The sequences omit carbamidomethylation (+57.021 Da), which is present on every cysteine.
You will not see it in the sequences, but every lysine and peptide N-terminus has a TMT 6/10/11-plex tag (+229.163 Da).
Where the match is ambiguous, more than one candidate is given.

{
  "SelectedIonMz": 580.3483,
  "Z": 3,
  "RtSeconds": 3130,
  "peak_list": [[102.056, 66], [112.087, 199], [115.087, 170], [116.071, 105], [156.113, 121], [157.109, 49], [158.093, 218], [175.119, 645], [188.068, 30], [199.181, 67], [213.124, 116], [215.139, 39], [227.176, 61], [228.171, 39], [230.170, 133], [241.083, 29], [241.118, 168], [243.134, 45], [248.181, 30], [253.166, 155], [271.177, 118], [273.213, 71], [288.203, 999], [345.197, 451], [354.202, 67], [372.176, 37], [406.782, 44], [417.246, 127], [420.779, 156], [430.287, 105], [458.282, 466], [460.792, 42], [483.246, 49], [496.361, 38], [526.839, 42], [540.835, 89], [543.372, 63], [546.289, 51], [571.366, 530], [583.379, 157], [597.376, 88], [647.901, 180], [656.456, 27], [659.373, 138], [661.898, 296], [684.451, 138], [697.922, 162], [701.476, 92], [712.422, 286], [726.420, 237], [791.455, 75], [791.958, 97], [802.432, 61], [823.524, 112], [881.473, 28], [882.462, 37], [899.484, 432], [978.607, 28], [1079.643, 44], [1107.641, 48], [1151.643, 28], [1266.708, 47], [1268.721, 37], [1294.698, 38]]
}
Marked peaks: 175.119: y1 +R, 288.203: y2 +L, 417.246: y3 +E, 546.289: y4 +E, 659.373: y5 +L, 802.432: y6 +E(me), 899.484: y7 +P, 697.922: y11(2+), 345.197: b1 +D, 458.282: b2 +I, 571.366: b3 +L, 684.451: b4 +L, 420.779: b5(2+) +R, 540.835: b7(2+) +PE(me), 597.376: b8(2+) +L, 661.898: b9(2+) +E, 726.420: b10(2+) +E, 157.109: y1-H2O, 158.093: y1-NH3, 271.177: y2-NH3, 881.473: y7-H2O, 882.462: y7-NH3, 1151.643: y9-NH3, 823.524: b5-NH3, 460.792: b6-NH3(2+), 430.287: a2, 543.372: a3, 656.456: a4, 199.181: int(IL-CO), 213.124: int(PE(me)-CO), 215.139: int(LE-CO), 227.176: int(IL), 241.118: int(PE(me)), 243.134: int(LE), 354.202: int(PE(me)L), 372.176: int(LEE), 483.246: int(PE(me)LE), 496.361: int(ILLR), 102.056: E immonium, 112.087: R-NH3 immonium, 230.170: cleaved tag
Call: DILLRPE(me)LEELR (prob. 90%)
Chemical formula: C75[13C]4H136N19[15N]O23
Calculated monoisotopic mass: 1738.0192 Da
Mass error: +2.2 ppm
Bond coverage: 11 of 11
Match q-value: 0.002
From protein: NADH-cytochrome b5 reductase 3 (Cyb5r3, Q9DCN2)
Location: 215-226
Measured neutral mass: 1738.023 Da
Residues whose order the peaks leave open: none

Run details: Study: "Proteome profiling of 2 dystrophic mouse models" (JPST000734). In terms of species, the sample is from Mus musculus. Sample details: strain: C57BL/6 background; material: tibialis anterior muscle; health: mixed: healthy and Duchenne muscular dystrophy models; time: 16 weeks of age; multiplexed genotypes: wild type, mdx, mdx52 (3 mice each); fraction: IEF fraction 55. The protease used was trypsin. Fragmentation was carried out by HCD, with Q Exactive as the instrument.